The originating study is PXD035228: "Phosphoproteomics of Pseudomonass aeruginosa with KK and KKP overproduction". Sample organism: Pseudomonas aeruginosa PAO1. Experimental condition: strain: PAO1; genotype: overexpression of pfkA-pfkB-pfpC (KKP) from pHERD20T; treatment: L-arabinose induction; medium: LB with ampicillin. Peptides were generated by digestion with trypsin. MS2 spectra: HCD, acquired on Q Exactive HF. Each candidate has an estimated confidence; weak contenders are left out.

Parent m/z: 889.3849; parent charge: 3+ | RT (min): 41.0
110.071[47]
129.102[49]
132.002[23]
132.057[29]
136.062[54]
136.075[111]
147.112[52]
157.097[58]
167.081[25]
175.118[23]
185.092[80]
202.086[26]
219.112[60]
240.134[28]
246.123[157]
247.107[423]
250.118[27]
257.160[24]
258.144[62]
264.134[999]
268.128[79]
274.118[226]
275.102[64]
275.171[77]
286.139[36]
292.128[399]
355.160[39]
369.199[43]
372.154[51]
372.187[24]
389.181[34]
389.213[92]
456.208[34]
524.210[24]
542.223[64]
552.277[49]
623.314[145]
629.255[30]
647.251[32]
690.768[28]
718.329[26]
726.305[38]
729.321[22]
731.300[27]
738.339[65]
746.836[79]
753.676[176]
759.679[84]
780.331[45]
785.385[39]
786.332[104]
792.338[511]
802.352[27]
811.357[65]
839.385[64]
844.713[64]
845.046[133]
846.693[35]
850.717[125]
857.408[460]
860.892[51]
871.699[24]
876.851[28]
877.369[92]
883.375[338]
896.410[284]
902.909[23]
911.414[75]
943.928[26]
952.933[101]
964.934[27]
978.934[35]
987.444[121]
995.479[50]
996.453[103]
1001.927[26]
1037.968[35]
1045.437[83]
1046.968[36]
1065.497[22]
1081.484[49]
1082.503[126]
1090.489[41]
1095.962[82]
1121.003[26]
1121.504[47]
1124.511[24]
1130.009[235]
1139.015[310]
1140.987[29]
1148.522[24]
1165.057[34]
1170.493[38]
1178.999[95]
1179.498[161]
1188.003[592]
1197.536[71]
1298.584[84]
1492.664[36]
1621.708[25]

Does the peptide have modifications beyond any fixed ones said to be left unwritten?
Yes, it carries phosphorylation on T7.

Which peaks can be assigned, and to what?
147.112 -> y1, 275.171 -> y2, 389.213 -> y3, 552.277 -> y4, 623.314 -> y5, 738.339 -> y6, 839.385 -> y7, 896.410 -> y8, 995.479 -> y9, 1082.503 -> y10, 1197.536 -> y11, 1298.584 -> y12, 718.329 -> y13++, 1492.664 -> y14, 746.836 -> y14++, 1621.708 -> y15, 811.357 -> y15++, 860.892 -> y16++, 911.414 -> y17++, 1001.927 -> y18++, 1095.962 -> y20++, 1188.003 -> y22++, 792.338 -> y22+++, 846.693 -> y23+++, 292.128 -> b2, 389.181 -> b3, 129.102 -> y1-H2O, 257.160 -> y2-H2O, 258.144 -> y2-NH3, 372.187 -> y3-NH3, 268.128 -> y4-NH3++, 802.352 -> y15-H2O++, 902.909 -> y17-NH3++, 952.933 -> y18-H3PO4++, 996.453 -> y19-H3PO4++, 1046.968 -> y20-H3PO4++, 1139.015 -> y22-H3PO4++, 1178.999 -> y22-H2O++, 1179.498 -> y22-NH3++, 274.118 -> b2-H2O, 275.102 -> b2-NH3, 372.154 -> b3-NH3, 876.851 -> b16-H2O++, 264.134 -> a2, 883.375 -> parent-H2O+++, 157.097 -> VG internal, 167.081 -> PS-H2O internal, 185.092 -> PS internal, 286.139 -> PST internal, 110.071 -> H immonium, 136.075 -> Y immonium

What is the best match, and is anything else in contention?
QYPSTST[Phospho]TVEGHTDSVGTDAYNQK, 90%; QYPSTSTT[Phospho]VEGHTDSVGTDAYNQK, 5%
The fragments leave the site open.